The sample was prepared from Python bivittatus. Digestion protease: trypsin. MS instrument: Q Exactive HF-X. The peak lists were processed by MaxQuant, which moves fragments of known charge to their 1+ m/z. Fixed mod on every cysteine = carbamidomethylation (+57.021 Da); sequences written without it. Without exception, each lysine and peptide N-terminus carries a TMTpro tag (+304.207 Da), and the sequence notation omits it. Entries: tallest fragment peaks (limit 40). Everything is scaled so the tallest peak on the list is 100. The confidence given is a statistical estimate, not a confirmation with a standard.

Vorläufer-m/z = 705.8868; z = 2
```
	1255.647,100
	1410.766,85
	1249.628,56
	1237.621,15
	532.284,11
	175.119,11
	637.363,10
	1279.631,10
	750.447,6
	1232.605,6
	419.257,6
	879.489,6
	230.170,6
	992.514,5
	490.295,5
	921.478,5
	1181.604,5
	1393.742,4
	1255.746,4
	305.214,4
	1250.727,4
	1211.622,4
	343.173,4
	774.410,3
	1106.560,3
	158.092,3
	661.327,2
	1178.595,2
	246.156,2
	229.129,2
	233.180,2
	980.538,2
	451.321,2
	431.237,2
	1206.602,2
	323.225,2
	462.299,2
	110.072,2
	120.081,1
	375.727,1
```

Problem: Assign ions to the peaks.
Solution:
y1: 175.12
y2: 246.16
y4: 431.24
y5: 532.28
y6: 661.33
y7: 774.41
y8: 921.48
y9: 992.51
b1: 419.26
b2: 490.30
b3: 637.36
b4: 750.45
b5: 879.49
b6: 980.54
y1-NH3: 158.09
y2-NH3: 229.13
y3-NH3: 343.17
a2: 462.30
precursor: 1410.77
Imm-F: 120.08
tag ion: 305.21

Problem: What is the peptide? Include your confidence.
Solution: {"NAFLETANAR": "99%"}

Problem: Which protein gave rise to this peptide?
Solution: Supervillin isoform X1 (SVIL, A0A9F5IXR4), residues 663 to 672.